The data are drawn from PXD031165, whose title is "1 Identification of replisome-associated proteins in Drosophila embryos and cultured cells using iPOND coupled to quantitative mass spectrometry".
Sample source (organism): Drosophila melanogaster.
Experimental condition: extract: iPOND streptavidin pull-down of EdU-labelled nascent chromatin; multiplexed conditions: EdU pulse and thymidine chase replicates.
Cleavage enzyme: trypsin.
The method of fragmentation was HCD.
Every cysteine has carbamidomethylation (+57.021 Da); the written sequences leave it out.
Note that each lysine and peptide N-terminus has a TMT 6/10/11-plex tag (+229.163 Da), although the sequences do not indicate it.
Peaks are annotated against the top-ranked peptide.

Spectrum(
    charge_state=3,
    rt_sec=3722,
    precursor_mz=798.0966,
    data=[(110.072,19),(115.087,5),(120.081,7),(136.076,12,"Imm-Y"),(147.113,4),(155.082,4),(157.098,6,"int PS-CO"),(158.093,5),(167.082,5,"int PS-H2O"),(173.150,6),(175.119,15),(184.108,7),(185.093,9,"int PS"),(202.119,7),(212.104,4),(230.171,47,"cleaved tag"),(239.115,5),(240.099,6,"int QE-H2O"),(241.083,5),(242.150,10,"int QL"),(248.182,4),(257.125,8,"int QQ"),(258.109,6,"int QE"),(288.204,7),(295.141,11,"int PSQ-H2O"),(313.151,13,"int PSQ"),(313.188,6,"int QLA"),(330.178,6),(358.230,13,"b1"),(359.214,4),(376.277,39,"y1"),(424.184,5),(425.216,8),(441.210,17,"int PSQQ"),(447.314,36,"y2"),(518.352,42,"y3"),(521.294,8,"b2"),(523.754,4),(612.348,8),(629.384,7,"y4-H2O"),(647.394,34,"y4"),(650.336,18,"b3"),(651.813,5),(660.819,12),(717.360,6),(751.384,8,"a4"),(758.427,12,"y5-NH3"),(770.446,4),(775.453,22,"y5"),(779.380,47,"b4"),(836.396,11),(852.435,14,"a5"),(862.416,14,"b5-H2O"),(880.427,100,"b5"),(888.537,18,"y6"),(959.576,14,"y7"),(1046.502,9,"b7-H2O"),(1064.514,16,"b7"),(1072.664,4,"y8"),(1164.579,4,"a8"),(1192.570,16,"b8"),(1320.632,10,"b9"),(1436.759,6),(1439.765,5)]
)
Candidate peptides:
1) QYEETPSQQLALQEAAK - 99%
Monoisotopic mass: 2391.2687 Da
Precursor mass error: -0.3 ppm
Bond coverage: 15 of 16
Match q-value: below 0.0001
Source protein: LD25151p (Zif, Q9VI24)
Location: 179-195
Protein's organism: Drosophila melanogaster
Precursor neutral mass: 2391.268 Da